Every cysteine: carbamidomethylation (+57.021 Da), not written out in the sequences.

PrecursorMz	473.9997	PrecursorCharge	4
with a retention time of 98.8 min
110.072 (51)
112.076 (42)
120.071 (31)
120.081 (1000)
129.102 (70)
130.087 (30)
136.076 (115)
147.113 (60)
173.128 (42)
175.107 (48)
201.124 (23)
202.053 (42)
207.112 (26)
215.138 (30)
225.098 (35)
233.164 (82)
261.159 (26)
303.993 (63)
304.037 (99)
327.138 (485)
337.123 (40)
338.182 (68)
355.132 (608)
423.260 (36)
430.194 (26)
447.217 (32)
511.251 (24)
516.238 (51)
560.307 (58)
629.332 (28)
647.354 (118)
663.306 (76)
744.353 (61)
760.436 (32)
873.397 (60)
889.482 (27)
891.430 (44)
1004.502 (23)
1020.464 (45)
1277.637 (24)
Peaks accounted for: 147.113 = y1 | 423.260 = y3 | 760.436 = y6 | 261.159 = b2 | 647.354 = b5 | 889.482 = b7 | 1004.502 = b8 | 129.102 = y1-H2O | 130.087 = y1-NH3 | 629.332 = b5-H2O | 233.164 = a2 | 173.128 = int(IS-CO) | 201.124 = int(IS) | 225.098 = int(SH) | 338.182 = int(ISH) | 516.238 = int(TREE) | 110.072 = immonium H | 120.081 = immonium F | 136.076 = immonium Y
Peptide matches:
  LFTREEIDEISHLYK | 99%
Modifications: none
Molecular formula: C86H133N21O27
Theoretical neutral mass: 1891.9680 Da
Mass error: +0.9 ppm
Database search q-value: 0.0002
Protein match: Acyl-[acyl-carrier-protein]--UDP-N-acetylglucosamine O-acyltransferase (lpxA, A0AAI8MPU1)
Residues: 201-215

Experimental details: The biological material was derived from Helicobacter cinaedi CCUG 18818 = ATCC BAA-847. Bacterial cells lysed in SDS/urea, reduced with DTT, alkylated with iodoacetamide, trypsin digested, StageTip desalted; nanoLC on 50 cm C18 column, Q Exactive HF-X DDA top-15 HCD; Mascot and X! Tandem search. Sample conditions: strain: ATCC BAA-847. Peptides were produced with trypsin as the protease.